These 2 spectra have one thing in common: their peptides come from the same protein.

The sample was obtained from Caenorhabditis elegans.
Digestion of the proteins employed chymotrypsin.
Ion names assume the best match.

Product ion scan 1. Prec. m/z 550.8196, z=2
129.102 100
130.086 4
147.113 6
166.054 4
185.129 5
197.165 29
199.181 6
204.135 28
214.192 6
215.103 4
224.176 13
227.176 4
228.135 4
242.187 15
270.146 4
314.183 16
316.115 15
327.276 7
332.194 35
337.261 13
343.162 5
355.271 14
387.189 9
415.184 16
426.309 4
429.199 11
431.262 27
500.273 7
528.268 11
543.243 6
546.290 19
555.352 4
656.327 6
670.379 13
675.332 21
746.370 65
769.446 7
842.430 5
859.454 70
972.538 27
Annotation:
y1-H2O+: 129.102
y1-NH3+: 130.086
y1+: 147.113
int(IA): 185.129
int(LI-CO): 199.181
y2+: 204.135
a2+: 214.192
int(DV): 215.103
b2-H2O+: 224.176
int(LI): 227.176
int(VQ): 228.135
b2+: 242.187
y3-H2O+: 314.183
int(AED): 316.115
a3+: 327.276
y3+: 332.194
b3-H2O+: 337.261
int(DVQ): 343.162
b3+: 355.271
int(AEDV): 415.184
b4+: 426.309
int(IAED): 429.199
y4+: 431.262
y5+: 546.290
b5+: 555.352
b6+: 670.379
y6+: 675.332
y7+: 746.370
b7+: 769.446
y8-NH3+: 842.430
y8+: 859.454
y9+: 972.538
Rank 1: KLIAEDVQGK, probability 99%

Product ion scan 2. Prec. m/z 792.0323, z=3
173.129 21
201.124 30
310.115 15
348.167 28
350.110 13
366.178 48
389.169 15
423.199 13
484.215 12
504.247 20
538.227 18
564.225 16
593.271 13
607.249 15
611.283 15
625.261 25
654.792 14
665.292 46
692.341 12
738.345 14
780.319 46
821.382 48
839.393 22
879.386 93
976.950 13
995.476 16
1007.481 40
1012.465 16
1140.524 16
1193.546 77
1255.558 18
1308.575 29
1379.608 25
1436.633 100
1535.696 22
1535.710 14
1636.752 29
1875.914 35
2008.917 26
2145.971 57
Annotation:
a2+: 201.124
int(HGD): 310.115
b3-H2O+: 348.167
b3+: 366.178
b4+: 423.199
int(DRPD): 484.215
y8++: 504.247
b5+: 538.227
b6-H2O+: 607.249
b6+: 625.261
y11++: 654.792
y5+: 665.292
b7+: 738.345
y6+: 780.319
b8-H2O+: 821.382
b8+: 839.393
y7+: 879.386
b10+: 995.476
y8+: 1007.481
y10+: 1193.546
y11+: 1308.575
y12+: 1379.608
y13+: 1436.633
y14+: 1535.696
y15+: 1636.752
y19+: 2008.917
y20+: 2145.971
Rank 1: DLHGDSITVGADGEKVDRPDDY, probability 99%

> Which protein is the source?
Small ribosomal subunit protein eS1 (rps-3A, P48154).

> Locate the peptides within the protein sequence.
KLIAEDVQGK (83-92), DLHGDSITVGADGEKVDRPDDY (228-249).

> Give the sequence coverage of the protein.
12% (32 of 257 residues).